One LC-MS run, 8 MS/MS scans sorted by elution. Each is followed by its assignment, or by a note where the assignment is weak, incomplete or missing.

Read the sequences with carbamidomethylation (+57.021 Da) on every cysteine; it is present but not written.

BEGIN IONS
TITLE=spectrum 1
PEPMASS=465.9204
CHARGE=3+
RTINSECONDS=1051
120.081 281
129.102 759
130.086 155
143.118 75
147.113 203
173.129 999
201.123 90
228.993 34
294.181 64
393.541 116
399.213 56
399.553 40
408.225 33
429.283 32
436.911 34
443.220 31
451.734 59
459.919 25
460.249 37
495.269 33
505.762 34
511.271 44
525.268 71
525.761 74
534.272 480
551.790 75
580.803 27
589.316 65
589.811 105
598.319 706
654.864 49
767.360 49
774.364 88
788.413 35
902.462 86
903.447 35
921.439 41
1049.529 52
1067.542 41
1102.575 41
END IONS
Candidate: SLKGTK[Methyl]TEENFK
Probability: 0.85
Runners-up: other (confidence 0.15)
Intensity explained: 86%
Fragment assignments: 147.11: y1 +K, 294.18: y2 +F, 408.23: y3 +N, 767.36: y6 +TEE, 505.76: y8++ +TK[Methyl], 1067.54: y9 +G, 534.27: y9++, 598.32: y10++ +K, 399.21: y10+++, 654.86: y11++ +L, 436.91: y11+++, 201.12: b2 +SL, 1102.58: b10, 551.79: b10++, 129.10: y1-H2O, 130.09: y1-NH3, 1049.53: y9-H2O, 525.27: y9-H2O++, 525.76: y9-NH3++, 589.32: y10-H2O++, 589.81: y10-NH3++, 173.13: a2, 459.92: p-H2O+++, 460.25: p-NH3+++, 429.28: KGTK[Methyl] internal, 120.08: Imm-F

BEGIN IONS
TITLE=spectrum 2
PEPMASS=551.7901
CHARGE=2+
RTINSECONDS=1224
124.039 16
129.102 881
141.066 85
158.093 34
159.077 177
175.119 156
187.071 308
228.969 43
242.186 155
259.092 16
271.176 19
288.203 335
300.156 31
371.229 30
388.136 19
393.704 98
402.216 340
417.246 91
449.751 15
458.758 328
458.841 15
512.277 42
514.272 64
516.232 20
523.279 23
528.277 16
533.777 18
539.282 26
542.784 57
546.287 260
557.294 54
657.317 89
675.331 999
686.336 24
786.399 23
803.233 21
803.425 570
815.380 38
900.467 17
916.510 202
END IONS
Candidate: none found

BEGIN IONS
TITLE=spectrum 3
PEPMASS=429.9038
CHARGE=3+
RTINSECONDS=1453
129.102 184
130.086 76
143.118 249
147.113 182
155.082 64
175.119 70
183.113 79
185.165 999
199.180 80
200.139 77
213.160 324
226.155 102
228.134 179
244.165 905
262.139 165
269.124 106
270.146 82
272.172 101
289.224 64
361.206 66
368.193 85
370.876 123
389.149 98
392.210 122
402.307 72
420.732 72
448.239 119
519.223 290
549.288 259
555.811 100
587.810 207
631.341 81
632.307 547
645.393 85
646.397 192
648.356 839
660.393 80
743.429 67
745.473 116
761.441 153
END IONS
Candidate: IPGNVM[Oxidation]EEIK[Methyl]K
Probability: 0.30
Runners-up: IP[Oxidation]GNVMEEIK[Methyl]K (confidence 0.05); other (confidence 0.65)
The doubt is over which residue is modified.
Fragment assignments, taking the likeliest candidate: 147.11: y1 +K, 289.22: y2 +K[Methyl], 402.31: y3 +I, 660.39: y5 +EE, 587.81: y10++, 392.21: y10+++, 129.10: y1-H2O, 130.09: y1-NH3, 743.43: y6-CH4SO, 555.81: y10-CH4SO++

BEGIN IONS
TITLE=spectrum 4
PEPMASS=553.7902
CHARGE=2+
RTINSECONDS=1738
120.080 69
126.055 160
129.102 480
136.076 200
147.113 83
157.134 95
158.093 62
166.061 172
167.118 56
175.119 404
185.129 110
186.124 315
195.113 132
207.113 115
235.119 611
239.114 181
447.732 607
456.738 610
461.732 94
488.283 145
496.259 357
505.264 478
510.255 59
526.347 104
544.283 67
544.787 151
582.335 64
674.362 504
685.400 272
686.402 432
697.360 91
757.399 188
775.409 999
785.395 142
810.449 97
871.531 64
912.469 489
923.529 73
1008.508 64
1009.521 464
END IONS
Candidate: PPHTWALER
Probability: 0.99
Runners-up: none
Intensity explained: 67%
Specificity: one end was not made by the enzyme
Fragment assignments: 175.12: y1 +R, 488.28: y4 +ALE, 674.36: y5 +W, 775.41: y6 +T, 912.47: y7 +H, 456.74: y7++, 1009.52: y8 +P, 505.26: y8++, 195.11: b2 +PP, 158.09: y1-NH3, 757.40: y6-H2O, 447.73: y7-H2O++, 496.26: y8-H2O++, 167.12: a2, 544.79: p-H2O++, 157.13: AL-CO internal, 185.13: AL internal, 235.12: PH internal, 239.11: HT internal

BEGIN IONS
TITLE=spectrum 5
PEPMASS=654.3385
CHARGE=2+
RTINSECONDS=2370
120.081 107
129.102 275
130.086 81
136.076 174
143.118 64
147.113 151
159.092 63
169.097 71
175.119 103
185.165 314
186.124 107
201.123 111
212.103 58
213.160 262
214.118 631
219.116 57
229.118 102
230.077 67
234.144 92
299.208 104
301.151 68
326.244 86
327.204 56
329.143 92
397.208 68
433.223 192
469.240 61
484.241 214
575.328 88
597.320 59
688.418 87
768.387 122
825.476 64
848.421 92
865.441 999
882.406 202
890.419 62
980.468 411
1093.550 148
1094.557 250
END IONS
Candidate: GGVIDPNGLSYSK as its M+1 isotope
Probability: 0.99
Runners-up: none
Intensity explained: 80%
Fragment assignments: 147.11: y1 +K, 234.14: y2 +S, 397.21: y3 +Y, 484.24: y4 +S, 597.32: y5 +L, 768.39: y7 +NG, 865.44: y8 +P, 433.22: y8++, 980.47: y9 +D, 1093.55: y10 +I, 214.12: b3 +GGV, 327.20: b4 +I, 129.10: y1-H2O, 130.09: y1-NH3, 848.42: y8-NH3, 186.12: a3, 299.21: a4, 185.17: VI-CO internal, 201.12: LS internal, 212.10: PN internal, 213.16: VI internal, 229.12: ID internal, 469.24: PNGLS internal, 136.08: Imm-Y, 1094.56: y10 M+1

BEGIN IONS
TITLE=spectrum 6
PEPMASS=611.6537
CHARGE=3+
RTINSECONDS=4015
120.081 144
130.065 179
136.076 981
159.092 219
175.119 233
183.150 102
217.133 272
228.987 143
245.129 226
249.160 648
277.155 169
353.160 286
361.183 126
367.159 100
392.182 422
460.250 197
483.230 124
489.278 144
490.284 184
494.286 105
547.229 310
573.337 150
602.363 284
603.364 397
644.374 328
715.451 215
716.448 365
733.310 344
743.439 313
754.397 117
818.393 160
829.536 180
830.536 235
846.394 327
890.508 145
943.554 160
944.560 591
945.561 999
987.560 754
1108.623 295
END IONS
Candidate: RAGM[Oxidation]DWIPFVAIAGE[Methyl]R[Methyl]
Probability: 0.85
Runners-up: other (confidence 0.15)
Intensity explained: 32%
Fragment assignments: 460.25: y4, 573.34: y5 +I, 644.37: y6 +A, 743.44: y7 +V, 890.51: y8 +F, 987.56: y9 +P, 494.29: y9++, 547.23: b5, 733.31: b6 +W, 367.16: b6++, 846.39: b7 +I, 483.23: b5-CH4SO, 818.39: a7, 120.08: Imm-F, 159.09: Imm-W

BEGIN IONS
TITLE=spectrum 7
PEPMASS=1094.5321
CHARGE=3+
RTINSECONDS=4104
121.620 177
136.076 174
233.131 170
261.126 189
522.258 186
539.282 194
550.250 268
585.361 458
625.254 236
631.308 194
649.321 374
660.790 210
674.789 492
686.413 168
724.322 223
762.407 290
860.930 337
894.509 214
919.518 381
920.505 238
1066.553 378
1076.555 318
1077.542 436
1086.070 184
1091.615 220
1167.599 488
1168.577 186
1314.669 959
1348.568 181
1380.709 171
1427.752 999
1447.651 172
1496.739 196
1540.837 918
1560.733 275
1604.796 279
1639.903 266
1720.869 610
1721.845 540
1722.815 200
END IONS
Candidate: YPMP[Oxidation]GDKADEEVVIPAGDTGMTAGPILSTFGK as its M+1 isotope
Probability: 0.55
Runners-up: YPM[Oxidation]PGDKADEEVVIPAGDTGMTAGPILSTFGK as its M+1 isotope (confidence 0.30)
The doubt is over which residue is modified.
Fragment assignments, taking the likeliest candidate: 539.28: y5, 919.52: y9, 1091.62: y11 +TA, 1380.71: y14 +TGM, 1720.87: y18, 860.93: y18++, 261.13: b2 +YP, 625.25: b11++, 1348.57: b12 +V, 674.79: b12++, 1447.65: b13 +V, 724.32: b13++, 1560.73: b14 +I, 522.26: y5-NH3, 233.13: a2, 136.08: Imm-Y

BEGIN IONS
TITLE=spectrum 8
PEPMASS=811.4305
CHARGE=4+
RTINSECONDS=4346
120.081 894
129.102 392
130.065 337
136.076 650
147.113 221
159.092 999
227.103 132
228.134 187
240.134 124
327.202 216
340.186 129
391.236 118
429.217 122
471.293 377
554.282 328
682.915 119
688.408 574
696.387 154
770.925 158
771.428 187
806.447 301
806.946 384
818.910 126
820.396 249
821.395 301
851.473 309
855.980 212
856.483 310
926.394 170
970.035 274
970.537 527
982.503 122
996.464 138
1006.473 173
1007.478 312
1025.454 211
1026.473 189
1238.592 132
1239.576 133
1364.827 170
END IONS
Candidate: GGLVIEPKPGLHENVAVLDFSSMYPSIMIK as its M+1 isotope
Probability: 0.90
Runners-up: none
Intensity explained: 56%
Fragment assignments: 147.11: y1 +K, 391.24: y3 +MI, 688.41: y6 +PSI, 851.47: y7 +Y, 982.50: y8 +M, 228.13: b3 +GGL, 327.20: b4 +V, 770.93: b15++, 806.45: b16++ +A, 855.98: b17++ +V, 970.04: b19++ +LD, 129.10: y1-H2O, 340.19: IEP internal, 429.22: PSIM internal, 120.08: Imm-F, 136.08: Imm-Y, 771.43: b15++ M+1, 806.95: b16++ M+1, 856.48: b17++ M+1, 970.54: b19++ M+1

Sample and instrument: Experimental condition: organism: Metallosphaera javensis and Candidatus Micrarchaeota ARM-1; material: whole cells; treatment: co-culture with symbiont ARM-1. The peptides result from digestion with trypsin. MS2 spectra: HCD, acquired on Orbitrap Exploris 480.